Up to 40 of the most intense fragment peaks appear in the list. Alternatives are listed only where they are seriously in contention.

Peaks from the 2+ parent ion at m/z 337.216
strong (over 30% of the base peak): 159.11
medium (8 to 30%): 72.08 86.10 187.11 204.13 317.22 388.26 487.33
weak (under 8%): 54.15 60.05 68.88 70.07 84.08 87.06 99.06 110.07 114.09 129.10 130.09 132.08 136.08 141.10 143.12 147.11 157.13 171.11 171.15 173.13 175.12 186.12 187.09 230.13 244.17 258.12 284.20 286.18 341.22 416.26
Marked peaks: 159.11 (a2), 487.33 (y5), 187.11 (b2), 204.13 (y2), 317.22 (y3), 72.08 (imm V), 388.26 (y4), 86.10 (imm L/I), 171.11 (int VA), 129.10 (y1-H2O), 147.11 (y1), 186.12 (y2-H2O), 84.08 (imm K-NH3), 60.05 (a1), 143.12 (int VA-CO), 130.09 (y1-NH3), 244.17 (y5^2), 341.22 (int VALG), 284.20 (int VAL), 286.18 (b3)
Sequences that fit: {"SVVALGK": "very likely, 95%"}
Elemental formula: C30H56N8O9; Monoisotopic mass: 672.4170 Da; Bond coverage: 5 of 6; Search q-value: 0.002; Protein match: Enoyl-CoA hydratase domain-containing protein 3, mitochondrial (Echdc3, Q9D7J9); Measured neutral mass: 672.417 Da

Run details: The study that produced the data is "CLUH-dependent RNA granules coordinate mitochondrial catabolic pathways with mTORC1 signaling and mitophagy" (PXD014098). The origin of the sample is Mus musculus. The digest was prepared with trypsin. Instrument: Q Exactive (fragmentation by HCD).